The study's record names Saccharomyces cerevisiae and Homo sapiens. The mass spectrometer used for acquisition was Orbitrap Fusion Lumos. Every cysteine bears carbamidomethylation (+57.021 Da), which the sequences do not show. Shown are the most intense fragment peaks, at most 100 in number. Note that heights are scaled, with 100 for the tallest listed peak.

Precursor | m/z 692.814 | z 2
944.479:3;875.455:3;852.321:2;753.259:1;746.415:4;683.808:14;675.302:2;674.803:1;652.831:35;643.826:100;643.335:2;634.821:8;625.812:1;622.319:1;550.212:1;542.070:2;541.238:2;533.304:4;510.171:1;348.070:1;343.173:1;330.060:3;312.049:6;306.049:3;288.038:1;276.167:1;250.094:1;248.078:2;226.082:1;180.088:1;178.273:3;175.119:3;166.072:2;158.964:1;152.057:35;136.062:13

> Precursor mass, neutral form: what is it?
The expression (m/z − 1.00728) × 2 evaluates to 1383.613 Da.

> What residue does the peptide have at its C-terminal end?
It is arginine (R).

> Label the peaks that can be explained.
175.119: y1 +R
276.167: y2 +T
533.304: y5 +GTV
746.415: y7 +NV
875.455: y8 +E
343.173: b3 +(+42.01)-GSR
510.171: b4 +S(+79.97)
753.259: b6 +EN
852.321: b7 +V
944.479: y9-H3PO4
541.238: b5-H3PO4
643.826: parent-H3PO4++
683.808: parent-H2O++

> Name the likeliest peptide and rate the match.
(+42.01)-GSRS(+79.97)ENVGTVTR [high] or (+42.01)-GS(+79.97)RSENVGTVTR [very low]
The doubt is over which residue is modified.

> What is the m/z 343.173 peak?
The peak at m/z 343.173 is the ion b3, which here means the first 3 residues (GSR), charge 1+.

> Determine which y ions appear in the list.
y1, y2, y5, y7 and y8.